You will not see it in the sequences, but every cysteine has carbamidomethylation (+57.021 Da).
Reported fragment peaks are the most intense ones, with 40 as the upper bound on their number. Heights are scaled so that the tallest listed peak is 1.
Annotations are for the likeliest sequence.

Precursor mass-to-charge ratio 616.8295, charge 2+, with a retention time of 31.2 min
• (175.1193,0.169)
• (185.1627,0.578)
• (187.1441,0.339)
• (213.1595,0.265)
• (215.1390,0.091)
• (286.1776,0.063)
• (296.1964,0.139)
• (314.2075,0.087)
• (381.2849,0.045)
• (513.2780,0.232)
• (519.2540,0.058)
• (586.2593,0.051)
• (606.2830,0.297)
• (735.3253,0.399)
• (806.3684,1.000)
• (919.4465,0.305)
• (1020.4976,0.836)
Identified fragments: y1 (175.12), a2 (185.16), TL-CO internal (187.14), b2 (213.16), TL internal (215.14), TLA internal (286.18), b3-H2O (296.20), b3 (314.21), y4 (519.25), y5 (606.28), y6 (735.33), y7 (806.37), y8 (919.45), y9 (1020.50)
Likeliest peptide: LVTLAESSQER 0.99
Formula: C51H89N15O20 | Monoisotopic mass: 1231.6408 Da | Mass error: +2.9 ppm | Bond coverage: 7 of 10 | Protein match: HsdS, type I restriction-modification system, S subunit (hsdS, Q578W5) | Organism: Brucella abortus | Neutral mass: 1231.644 Da

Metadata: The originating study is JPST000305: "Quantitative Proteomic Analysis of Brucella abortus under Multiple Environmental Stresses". The origin of the sample is Brucella abortus. Recorded for this sample: strain: 104-M; material: cells. Proteins were cut into peptides with trypsin. Which instrument? Q Exactive.